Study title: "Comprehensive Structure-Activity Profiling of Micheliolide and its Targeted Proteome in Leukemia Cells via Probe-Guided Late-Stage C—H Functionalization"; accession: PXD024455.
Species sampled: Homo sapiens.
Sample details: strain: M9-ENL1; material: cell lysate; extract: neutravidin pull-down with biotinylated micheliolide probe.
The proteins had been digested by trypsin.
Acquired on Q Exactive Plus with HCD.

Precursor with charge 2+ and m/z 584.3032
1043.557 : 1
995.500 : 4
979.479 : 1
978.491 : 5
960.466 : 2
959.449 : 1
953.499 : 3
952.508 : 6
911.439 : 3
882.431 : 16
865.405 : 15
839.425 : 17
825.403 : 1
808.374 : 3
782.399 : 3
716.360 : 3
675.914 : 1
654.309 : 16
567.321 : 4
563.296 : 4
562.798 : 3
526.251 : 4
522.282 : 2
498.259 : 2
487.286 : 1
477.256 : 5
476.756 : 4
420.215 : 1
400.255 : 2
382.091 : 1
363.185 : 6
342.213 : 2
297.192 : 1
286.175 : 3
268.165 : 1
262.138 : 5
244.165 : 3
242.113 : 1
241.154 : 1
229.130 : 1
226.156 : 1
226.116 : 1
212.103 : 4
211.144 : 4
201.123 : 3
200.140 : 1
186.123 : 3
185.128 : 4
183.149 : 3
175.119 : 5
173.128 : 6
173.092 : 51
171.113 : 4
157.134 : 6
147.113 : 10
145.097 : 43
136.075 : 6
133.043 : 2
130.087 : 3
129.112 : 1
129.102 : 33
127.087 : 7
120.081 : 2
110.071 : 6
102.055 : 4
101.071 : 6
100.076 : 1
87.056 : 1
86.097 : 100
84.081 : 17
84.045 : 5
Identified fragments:
* 147.113 = y1 +K
* 262.138 = y2 +D
* 363.185 = y3 +T
* 526.251 = y4 +Y
* 654.309 = y6 +AG
* 825.403 = y7 +K(carb)
* 882.431 = y8 +G
* 995.500 = y9 +I
* 498.259 = y9++
* 173.092 = b2 +TA
* 286.175 = b3 +I
* 129.102 = y1-H2O
* 130.087 = y1-NH3
* 808.374 = y7-NH3
* 865.405 = y8-NH3
* 978.491 = y9-NH3
* 268.165 = b3-H2O
* 567.321 = b6-H2O
* 145.097 = a2
* 157.134 = AI-CO internal
* 171.113 = IG internal
* 185.128 = AI internal
* 229.130 = GK(carb) internal
* 342.213 = IGK(carb) internal
* 84.081 = K-NH3 immonium
* 86.097 = L/I immonium
* 136.075 = Y immonium
Best match: TAIGK(carb)AGYTDK (high, 90%)
Modified residues: carbamylation on K5
Chemical formula: C50H82N14O18
Monoisotopic mass: 1166.5932 Da
Explained intensity: 72%
Cleavages seen: 8 of 10
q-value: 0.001
Protein match: Alpha-enolase (ENO1, P06733)
Residues: 229-239
Residues the ladder does not order: T1-A2, A6-G7